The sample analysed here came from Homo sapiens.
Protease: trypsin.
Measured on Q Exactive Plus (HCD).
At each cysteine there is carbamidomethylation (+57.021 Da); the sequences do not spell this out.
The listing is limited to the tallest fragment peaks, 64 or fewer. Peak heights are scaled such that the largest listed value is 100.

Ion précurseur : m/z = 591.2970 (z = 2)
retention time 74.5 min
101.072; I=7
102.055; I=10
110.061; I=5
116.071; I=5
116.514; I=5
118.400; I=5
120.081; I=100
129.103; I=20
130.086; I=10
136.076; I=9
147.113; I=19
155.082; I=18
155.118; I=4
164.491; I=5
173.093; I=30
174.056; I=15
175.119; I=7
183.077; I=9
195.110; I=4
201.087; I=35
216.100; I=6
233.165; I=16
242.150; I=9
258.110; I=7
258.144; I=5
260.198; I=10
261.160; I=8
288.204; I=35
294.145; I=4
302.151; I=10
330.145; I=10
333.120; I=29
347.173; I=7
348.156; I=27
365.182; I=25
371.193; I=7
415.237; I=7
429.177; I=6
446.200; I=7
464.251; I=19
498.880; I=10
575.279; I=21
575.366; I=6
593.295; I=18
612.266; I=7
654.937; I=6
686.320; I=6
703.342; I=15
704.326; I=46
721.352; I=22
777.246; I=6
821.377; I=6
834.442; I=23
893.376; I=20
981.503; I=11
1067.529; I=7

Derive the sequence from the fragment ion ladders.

Precursor m/z = 591.2970, charge = 2+, neutral mass = 1180.579 Da.

Here is the y series, read from the C-terminus and starting from water plus a proton (19.018):
y1 147.113: +128.095 = K
y? 365.182: +218.069 = perhaps A + M(+15.99), or M + S (order unknown)
y? 464.251: +99.069 = V
y? 593.295: +129.044 = E
y? 721.352: +128.057 = Q
y? 834.442: +113.090 = L/I
y? 981.503: +147.061 = F
Mass difference, last y ion to MH+: 200.08 = perhaps A + E (order unknown)

b ladder (N-terminus first), start = proton (1.007):
b2 201.087: +200.080 = perhaps A + E (order unknown)
b3 348.156: +147.069 = F

Combined: [gap 200.080]FLQEV[gap 218.069]K. These steps give only the mass of each gap. Read L as L or I.

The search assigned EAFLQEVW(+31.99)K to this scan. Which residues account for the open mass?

200.080 Da is EA, whose residues add up to 200.080.
218.069 Da is W(+31.99), whose residues add up to 218.069.
Its calculated mass is 1180.576 Da, and the precursor gives 1180.579.

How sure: 90%
Peak identities: 101.072 [imm. Q] | 102.055 [a1] | 120.081 [imm. F] | 129.103 [y1-H2O] | 130.086 [y1-NH3] | 147.113 [y1] | 173.093 [a2] | 183.077 [b2-H2O] | 201.087 [b2] | 233.165 [internal FL-CO] | 242.150 [internal LQ] | 258.110 [internal QE] | 261.160 [internal FL] | 330.145 [b3-H2O] | 347.173 [y2-H2O] | 348.156 [b3] | 365.182 [y2] | 371.193 [internal LQE] | 464.251 [y3] | 575.279 [y4-H2O] | 593.295 [y4] | 703.342 [y5-H2O] | 704.326 [y5-NH3] | 721.352 [y5] | 834.442 [y6] | 981.503 [y7]